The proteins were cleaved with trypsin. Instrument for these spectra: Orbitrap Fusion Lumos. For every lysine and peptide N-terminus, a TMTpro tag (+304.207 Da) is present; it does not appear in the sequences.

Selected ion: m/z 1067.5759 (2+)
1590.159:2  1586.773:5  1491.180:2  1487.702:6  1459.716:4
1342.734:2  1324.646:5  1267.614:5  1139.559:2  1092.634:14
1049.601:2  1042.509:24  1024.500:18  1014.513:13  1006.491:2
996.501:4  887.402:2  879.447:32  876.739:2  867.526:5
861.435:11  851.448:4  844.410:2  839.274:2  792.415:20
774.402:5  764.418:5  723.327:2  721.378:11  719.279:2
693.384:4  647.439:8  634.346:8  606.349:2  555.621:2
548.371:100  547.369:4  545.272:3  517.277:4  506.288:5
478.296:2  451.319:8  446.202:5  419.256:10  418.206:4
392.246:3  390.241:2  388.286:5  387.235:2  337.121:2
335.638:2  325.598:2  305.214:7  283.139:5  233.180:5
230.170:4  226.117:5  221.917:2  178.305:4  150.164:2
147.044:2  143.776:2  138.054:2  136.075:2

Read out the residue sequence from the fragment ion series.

The 2+ precursor at m/z 1067.5759 corresponds to a neutral mass of 2133.137 Da.

Starting from water plus a proton (19.018), the y series reads from the C-terminus:
y1 451.319: +432.301 = K(+304.21)
y2 548.371: +97.052 = P
y3 647.439: +99.068 = V
y5 867.526: +220.087 = tentatively G + Y, order unknown
y7 1092.634: +225.108 = tentatively P + Q, order unknown
y9 1342.734: +250.100 = tentatively S + Y, order unknown
Spacing between the final y ion and MH+: 791.41 = an unread stretch

b ions: N-terminus first, starting mass one proton (1.007):
b1 419.256: +418.249 = N with the terminal +304.21
b2 506.288: +87.032 = S
b3 634.346: +128.058 = Q
b4 721.378: +87.032 = S
b5 792.415: +71.037 = A
b6 879.447: +87.032 = S
b7 1042.509: +163.062 = Y
b8 1139.559: +97.050 = P
b9 1267.614: +128.055 = Q
b10 1324.646: +57.032 = G
b11 1487.702: +163.056 = Y
b12 1586.773: +99.071 = V
Between the last b ion and the whole peptide (MH+ - H2O): 529.36 = tentatively K(+304.21) + P, order unknown

The sequence assigned to this spectrum is NSQSASYPQGYVPK, and its computed mass is 2133.135 Da.

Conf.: 0.99
Labelled peaks: 548.371 y2, 879.447 b6, 1042.509 b7, 792.415 b5, 1024.500 b7-H2O, 1092.634 y7, 1014.513 a7, 861.435 b6-H2O, 721.378 b4, 419.256 b1, 647.439 y3, 634.346 b3, 451.319 y1, 305.214 intact tag, 1487.702 b11, 506.288 b2, 867.526 y5, 1586.773 b12, 1324.646 b10, 283.139 int. PQG, 764.418 a5, 226.117 int. PQ, 1267.614 b9, 446.202 int. YPQG, 774.402 b5-H2O, 1459.716 a11, 851.448 a6, 693.384 a4, 545.272 int. PQGYV, 136.075 Imm-Y, 1139.559 b8, 478.296 a2, 606.349 a3, 1342.734 y9